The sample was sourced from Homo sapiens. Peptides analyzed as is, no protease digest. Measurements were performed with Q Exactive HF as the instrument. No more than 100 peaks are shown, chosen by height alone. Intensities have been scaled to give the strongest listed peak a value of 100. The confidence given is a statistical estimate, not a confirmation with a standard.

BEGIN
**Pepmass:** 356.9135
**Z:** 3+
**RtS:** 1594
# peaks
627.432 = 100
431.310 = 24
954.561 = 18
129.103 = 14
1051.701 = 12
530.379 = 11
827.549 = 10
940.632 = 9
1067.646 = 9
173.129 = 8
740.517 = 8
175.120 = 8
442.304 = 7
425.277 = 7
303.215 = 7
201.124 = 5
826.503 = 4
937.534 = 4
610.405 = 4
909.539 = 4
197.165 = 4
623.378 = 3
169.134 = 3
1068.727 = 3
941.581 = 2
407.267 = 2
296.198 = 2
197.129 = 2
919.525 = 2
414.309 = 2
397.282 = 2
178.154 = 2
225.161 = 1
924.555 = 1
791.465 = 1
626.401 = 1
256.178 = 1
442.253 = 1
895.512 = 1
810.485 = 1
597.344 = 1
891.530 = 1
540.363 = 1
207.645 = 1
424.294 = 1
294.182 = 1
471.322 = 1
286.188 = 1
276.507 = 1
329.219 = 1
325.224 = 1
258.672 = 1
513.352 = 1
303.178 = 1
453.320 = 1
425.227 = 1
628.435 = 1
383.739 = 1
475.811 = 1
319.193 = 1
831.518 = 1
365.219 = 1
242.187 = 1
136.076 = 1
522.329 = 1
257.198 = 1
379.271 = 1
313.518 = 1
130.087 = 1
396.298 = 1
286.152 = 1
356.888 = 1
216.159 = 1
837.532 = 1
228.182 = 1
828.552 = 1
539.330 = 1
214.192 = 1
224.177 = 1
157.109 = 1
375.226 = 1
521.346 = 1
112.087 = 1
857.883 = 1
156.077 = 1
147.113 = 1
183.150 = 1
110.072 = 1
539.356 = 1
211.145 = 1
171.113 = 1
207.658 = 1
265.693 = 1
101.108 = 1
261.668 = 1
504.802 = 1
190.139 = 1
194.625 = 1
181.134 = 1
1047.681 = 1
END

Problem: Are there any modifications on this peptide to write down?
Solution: Negative.

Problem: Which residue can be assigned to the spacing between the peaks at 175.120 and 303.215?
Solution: The separation is 128.095, consistent with lysine (K) at residue mass 128.095.

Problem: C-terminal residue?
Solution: It is arginine (R).

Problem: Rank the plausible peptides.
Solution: KLSIPVKKR [99%]

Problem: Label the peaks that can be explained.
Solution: y5 627.432; y3 431.310; y4 530.379; y7 827.549; y8 940.632; internal LS-28 173.129; y6 740.517; y1 175.120; b4 442.304; b4-17 425.277; y2 303.215; internal LS 201.124; y5-17 610.405; internal PV-28 169.134; prec 1068.727; internal PV 197.129; a4 414.309; b2-17 225.161; y3-17^2 207.645; b4-18 424.294; y2-17 286.188; b3 329.219; internal PVK 325.224; y4-17 513.352; internal PVKK 453.320; y5 M+1 628.435; b2 242.187; b5-17 522.329; internal KK 257.198; y3^2 216.159; y7 M+1 828.552; a2 214.192; b2-18 224.177; y1-18 157.109; b5-18 521.346; Imm-R-17 112.087; internal IP-28 183.150; b5 539.356; internal IP 211.145; y4^2 265.693; a1 101.108; b5-17^2 261.668